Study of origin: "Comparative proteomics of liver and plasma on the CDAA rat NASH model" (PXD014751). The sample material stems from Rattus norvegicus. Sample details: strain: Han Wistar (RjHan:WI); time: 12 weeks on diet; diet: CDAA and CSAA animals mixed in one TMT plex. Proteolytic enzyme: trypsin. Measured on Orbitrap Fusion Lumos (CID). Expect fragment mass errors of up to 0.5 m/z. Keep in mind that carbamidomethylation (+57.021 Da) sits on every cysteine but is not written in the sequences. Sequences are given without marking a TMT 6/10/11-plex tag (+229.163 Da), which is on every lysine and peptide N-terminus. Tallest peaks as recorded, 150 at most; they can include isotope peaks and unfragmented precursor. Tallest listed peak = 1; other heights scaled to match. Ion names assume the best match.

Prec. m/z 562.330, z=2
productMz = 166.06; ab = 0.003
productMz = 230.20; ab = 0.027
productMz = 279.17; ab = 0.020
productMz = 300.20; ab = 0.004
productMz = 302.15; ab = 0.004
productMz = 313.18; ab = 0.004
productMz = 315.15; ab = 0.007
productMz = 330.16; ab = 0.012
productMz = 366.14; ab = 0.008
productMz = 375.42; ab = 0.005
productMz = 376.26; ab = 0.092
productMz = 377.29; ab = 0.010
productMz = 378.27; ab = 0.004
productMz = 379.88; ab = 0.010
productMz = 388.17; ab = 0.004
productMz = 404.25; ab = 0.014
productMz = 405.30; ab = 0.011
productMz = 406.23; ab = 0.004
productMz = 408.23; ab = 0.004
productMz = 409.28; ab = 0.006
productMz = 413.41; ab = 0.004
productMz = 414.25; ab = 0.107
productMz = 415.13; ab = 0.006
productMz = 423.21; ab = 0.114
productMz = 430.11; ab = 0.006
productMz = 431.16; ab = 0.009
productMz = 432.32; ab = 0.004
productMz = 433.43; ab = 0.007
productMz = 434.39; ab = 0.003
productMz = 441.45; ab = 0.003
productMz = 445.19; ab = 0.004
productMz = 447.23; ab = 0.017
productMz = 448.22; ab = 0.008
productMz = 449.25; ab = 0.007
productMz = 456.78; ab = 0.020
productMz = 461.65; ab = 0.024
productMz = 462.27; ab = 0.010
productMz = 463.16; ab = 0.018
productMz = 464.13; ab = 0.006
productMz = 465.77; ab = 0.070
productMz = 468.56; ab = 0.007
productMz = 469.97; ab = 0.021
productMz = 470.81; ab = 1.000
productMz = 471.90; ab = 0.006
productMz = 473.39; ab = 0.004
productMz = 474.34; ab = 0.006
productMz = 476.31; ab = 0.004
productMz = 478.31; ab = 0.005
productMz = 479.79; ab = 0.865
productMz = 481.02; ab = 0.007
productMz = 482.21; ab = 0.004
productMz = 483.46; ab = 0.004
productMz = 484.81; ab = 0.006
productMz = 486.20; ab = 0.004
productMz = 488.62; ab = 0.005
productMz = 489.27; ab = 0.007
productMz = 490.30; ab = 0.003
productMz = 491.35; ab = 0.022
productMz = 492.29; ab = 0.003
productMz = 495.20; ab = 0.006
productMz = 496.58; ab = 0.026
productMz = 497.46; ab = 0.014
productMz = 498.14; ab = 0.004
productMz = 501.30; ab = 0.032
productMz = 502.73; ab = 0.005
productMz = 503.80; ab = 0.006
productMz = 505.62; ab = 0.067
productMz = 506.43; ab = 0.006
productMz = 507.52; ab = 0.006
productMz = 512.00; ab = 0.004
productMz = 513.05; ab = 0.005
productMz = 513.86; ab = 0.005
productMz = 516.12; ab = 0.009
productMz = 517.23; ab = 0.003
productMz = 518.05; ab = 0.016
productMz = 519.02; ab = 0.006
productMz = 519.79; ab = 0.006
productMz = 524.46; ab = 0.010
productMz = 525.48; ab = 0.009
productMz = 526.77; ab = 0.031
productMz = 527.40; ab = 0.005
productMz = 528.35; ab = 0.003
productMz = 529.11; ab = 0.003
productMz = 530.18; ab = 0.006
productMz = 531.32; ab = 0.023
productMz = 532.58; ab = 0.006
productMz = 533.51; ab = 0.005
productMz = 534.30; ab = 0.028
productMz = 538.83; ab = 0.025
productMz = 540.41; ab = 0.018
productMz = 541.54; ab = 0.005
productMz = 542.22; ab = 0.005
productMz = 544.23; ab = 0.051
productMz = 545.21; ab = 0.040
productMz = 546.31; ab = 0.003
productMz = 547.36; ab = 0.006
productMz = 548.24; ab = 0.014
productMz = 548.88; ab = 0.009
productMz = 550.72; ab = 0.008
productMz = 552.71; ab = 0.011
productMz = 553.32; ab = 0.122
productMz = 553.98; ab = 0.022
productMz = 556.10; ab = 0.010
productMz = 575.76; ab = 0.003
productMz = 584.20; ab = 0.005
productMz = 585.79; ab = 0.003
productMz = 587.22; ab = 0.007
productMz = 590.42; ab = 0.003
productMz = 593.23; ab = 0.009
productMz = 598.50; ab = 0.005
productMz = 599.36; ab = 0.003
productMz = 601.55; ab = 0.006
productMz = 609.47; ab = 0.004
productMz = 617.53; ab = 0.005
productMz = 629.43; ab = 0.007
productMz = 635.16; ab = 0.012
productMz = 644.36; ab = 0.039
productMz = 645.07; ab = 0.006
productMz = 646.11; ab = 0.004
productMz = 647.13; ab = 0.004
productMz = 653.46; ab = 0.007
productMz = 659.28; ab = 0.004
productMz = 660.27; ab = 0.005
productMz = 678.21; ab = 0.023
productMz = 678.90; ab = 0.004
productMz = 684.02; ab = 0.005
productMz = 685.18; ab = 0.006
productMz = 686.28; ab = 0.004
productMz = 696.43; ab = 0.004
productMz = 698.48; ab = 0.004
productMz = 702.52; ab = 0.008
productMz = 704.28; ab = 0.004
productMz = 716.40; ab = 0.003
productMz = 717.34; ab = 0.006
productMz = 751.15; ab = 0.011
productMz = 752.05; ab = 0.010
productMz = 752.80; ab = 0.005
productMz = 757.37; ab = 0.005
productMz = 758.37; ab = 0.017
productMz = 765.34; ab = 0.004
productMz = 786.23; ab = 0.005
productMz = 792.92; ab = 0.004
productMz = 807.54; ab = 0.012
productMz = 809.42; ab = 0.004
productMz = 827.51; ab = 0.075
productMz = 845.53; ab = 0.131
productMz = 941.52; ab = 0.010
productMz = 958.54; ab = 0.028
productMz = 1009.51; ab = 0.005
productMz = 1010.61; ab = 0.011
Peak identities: b(3)+ +STL at 531.32; b(4)+ +I at 644.36; b(6)+ +NS at 845.53; b(7)+ +L at 958.54; b(6)-H2O+ at 827.51; parent-H2O++ at 553.32
Shortlist:
  STLINSLF - 0.99
Modifications: only the fixed ones
Chemical formula: C49[13C]4H87N10[15N]O15
Calculated monoisotopic mass: 1122.6488 Da
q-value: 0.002
Neutral mass: 1122.645 Da
Peptide ends: one end was not made by the enzyme
Order not fixed by the main ion series: S1-L3, N5-S6